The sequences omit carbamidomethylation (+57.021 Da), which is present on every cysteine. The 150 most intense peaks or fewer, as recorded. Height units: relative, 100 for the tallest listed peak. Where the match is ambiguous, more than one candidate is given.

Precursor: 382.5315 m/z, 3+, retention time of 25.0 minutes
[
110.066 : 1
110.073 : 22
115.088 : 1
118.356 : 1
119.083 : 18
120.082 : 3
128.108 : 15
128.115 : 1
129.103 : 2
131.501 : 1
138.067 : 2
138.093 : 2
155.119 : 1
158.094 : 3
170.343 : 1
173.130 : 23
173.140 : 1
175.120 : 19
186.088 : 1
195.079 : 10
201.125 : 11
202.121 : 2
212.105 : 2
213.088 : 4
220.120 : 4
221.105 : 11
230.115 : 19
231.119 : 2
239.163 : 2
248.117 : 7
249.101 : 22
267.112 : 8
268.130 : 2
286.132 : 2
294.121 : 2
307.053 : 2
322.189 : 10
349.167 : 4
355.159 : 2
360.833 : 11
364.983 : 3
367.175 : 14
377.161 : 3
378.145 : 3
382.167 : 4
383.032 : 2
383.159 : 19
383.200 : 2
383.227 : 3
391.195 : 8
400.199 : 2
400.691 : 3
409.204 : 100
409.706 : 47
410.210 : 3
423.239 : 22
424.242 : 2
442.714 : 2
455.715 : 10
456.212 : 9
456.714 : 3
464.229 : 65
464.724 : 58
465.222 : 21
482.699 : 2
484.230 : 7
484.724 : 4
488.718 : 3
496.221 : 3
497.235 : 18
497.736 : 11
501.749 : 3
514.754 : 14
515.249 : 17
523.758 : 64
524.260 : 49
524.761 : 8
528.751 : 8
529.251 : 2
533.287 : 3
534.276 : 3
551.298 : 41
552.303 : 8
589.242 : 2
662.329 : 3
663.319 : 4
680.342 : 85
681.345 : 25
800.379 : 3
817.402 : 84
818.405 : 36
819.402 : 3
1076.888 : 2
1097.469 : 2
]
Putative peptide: VTQHEQTFR
Reliability: 99%
Runners-up: -
Mods: none
Chemical formula: C49H76N16O16
Matched intensity: 79%
Cleavages seen: 8 of 8
Source protein: N-acetylglucosamine-1-phosphotransferase subunit gamma (GNPTG, Q9UJJ9)
Protein positions: 89-97
Organism: Homo sapiens
Explained peaks:
175.12 y1 +R
322.19 y2 +F
423.24 y3 +T
551.30 y4 +Q
680.34 y5 +E
817.40 y6 +H
409.20 y6(2+)
523.76 y8(2+) +TQ
201.13 b2 +VT
158.09 y1-NH3
533.29 y4-H2O
534.28 y4-NH3
662.33 y5-H2O
663.32 y5-NH3
800.38 y6-NH3
400.20 y6-H2O(2+)
400.69 y6-NH3(2+)
464.23 y7-H2O(2+)
464.72 y7-NH3(2+)
514.75 y8-H2O(2+)
515.25 y8-NH3(2+)
173.13 a2
202.12 int TQ-CO
212.11 int TQ-H2O
230.12 int TQ
249.10 int HE-H2O
267.11 int HE
349.17 int TQH-H2O
367.18 int TQH
496.22 int TQHE
110.07 immonium H
120.08 immonium F
231.12 int TQ M+1
409.71 y6(2+) M+1
410.21 y6(2+) M+2
424.24 y3 M+1
465.22 y7-NH3(2+) M+1
524.26 y8(2+) M+1
524.76 y8(2+) M+2
552.30 y4 M+1
681.35 y5 M+1
818.41 y6 M+1
819.40 y6 M+2

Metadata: Species sampled: Homo sapiens. These are HCD spectra.